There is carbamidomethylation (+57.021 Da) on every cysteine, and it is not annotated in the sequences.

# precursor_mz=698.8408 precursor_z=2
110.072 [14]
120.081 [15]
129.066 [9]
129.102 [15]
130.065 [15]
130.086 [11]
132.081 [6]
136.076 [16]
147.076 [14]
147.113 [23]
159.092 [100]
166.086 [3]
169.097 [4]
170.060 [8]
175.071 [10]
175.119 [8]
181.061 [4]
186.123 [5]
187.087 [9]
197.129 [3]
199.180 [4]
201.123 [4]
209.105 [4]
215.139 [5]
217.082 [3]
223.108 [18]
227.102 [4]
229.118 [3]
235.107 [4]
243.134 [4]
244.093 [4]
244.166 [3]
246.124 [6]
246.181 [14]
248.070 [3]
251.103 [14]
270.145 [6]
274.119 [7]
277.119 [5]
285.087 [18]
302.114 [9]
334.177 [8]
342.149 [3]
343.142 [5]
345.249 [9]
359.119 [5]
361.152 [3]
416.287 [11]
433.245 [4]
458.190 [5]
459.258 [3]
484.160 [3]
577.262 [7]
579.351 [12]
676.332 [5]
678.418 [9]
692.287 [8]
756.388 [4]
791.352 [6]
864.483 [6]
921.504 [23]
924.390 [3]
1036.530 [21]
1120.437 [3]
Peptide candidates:
* SSWDGGEVYAVVK: 99%
Modifications: none
Formula: C63H93N15O21
Calculated mass: 1395.6670 Da
Share of listed intensity explained: 59%
Measured neutral mass: 1395.667 Da
Matched peaks: 129.102 = y1-H2O, 130.086 = y1-NH3, 136.076 = imm Y, 147.076 = a2, 147.113 = y1, 159.092 = imm W, 175.071 = b2, 201.123 = internal EV-CO, 229.118 = internal EV, 235.107 = internal YA, 244.093 = internal GGE, 246.124 = internal SW-CO, 246.181 = y2, 274.119 = internal SW, 302.114 = internal WD, 334.177 = internal VYA, 343.142 = b3-H2O, 345.249 = y3, 359.119 = internal DGGE, 361.152 = b3, 416.287 = y4, 433.245 = internal VYAV, 579.351 = y5, 678.418 = y6, 864.483 = y8, 921.504 = y9, 1036.530 = y10

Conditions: Organisms in this study: Spodoptera frugiperda and Trichoplusia ni. The sample: strain: Sf21; material: cells; extract: tryptic peptides, high pH reversed-phase prefractionated; method: MaxQuant Andromeda peak list, HCD FTMS. The peptides result from digestion with trypsin. The software merged each recognised isotope cluster into one peak at charge 1.